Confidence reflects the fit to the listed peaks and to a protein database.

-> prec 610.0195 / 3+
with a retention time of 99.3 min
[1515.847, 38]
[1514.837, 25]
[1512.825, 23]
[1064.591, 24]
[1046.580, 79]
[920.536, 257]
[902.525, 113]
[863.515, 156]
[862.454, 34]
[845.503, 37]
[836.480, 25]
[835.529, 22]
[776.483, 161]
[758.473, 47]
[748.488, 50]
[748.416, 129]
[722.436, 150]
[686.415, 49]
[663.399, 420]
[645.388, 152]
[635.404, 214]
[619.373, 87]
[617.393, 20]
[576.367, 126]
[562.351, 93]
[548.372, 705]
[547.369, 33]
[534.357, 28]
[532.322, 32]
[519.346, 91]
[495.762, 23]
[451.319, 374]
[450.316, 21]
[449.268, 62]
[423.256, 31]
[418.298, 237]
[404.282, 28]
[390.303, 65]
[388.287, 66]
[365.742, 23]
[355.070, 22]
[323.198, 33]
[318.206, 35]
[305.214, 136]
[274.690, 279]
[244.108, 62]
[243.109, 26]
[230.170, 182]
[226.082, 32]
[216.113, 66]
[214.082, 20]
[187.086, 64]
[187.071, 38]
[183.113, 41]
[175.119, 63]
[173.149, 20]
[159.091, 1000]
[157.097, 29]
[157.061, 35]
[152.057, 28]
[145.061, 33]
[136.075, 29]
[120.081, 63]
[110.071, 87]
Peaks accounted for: [(451.32, "y1 +K[TMTpro]"), (548.37, "y2 +P"), (274.69, "y2++"), (635.40, "y3 +S"), (318.21, "y3++"), (722.44, "y4 +S"), (418.30, "b1 +[TMTpro]-L"), (519.35, "b2 +T"), (576.37, "b3 +G"), (663.40, "b4 +S"), (776.48, "b5 +L"), (863.52, "b6 +S"), (920.54, "b7 +G"), (617.39, "y3-H2O"), (645.39, "b4-H2O"), (758.47, "b5-H2O"), (845.50, "b6-H2O"), (902.53, "b7-H2O"), (390.30, "a1"), (748.49, "a5"), (145.06, "internal GS"), (216.11, "internal GW-CO"), (244.11, "internal GW"), (159.09, "immonium W"), (305.21, "tag ion")]
Leading candidate: [TMTpro]-LTGSLSGWSSPK[TMTpro] (confidence 99%)
Formula: C70[13C]14H136N16[15N]4O24 | Theoretical neutral mass: 1827.0387 Da | Precursor error: -1.1 ppm | Intensity explained: 74% | Bonds covered: 11 of 11 | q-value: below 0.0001 | Measured neutral mass: 1827.037 Da | Order not fixed by the main ion series: none

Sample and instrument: Origin (species): Homo sapiens. The protease used was trypsin. MS2 spectra: HCD, acquired on Orbitrap Exploris 480.